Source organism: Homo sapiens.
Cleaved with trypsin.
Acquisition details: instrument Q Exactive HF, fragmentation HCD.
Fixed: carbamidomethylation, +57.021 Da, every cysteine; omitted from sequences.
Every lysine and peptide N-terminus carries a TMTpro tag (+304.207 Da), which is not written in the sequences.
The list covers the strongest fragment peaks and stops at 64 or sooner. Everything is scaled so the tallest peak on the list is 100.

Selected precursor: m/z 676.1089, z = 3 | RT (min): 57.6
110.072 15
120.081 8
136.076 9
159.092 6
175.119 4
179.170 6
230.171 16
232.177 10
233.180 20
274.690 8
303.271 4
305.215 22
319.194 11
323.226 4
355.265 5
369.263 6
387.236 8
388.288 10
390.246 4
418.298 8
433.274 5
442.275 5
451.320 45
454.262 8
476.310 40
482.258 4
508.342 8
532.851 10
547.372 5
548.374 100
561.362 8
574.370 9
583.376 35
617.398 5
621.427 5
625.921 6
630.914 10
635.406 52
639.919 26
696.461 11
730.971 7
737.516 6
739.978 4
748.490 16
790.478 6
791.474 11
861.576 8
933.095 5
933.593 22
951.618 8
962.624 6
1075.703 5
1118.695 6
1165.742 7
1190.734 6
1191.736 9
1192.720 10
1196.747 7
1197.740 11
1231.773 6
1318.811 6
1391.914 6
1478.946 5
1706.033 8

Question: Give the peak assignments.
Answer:
y1 +K 451.320
y2 +P 548.374
y2²⁺ 274.690
y3 +S 635.406
y4 +L 748.490
y5 +L 861.576
y6 +T 962.624
y7 +L 1075.703
y8 +D 1190.734
b1 +K 737.516
b1²⁺ 369.263
b3 +VD 951.618
b3²⁺ 476.310
b4²⁺ +L 532.851
b5 +T 1165.742
b5²⁺ 583.376
b6²⁺ +L 639.919
b7 +L 1391.914
b7²⁺ 696.461
b8 +S 1478.946
b8²⁺ 739.978
y3-H2O 617.398
b5-H2O²⁺ 574.370
b6-H2O²⁺ 630.914
b8-H2O²⁺ 730.971
cleaved tag 305.215

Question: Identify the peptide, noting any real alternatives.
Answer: KVDLTLLSPK [confident]

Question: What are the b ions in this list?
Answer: b1, b3, b4, b5, b6, b7 and b8.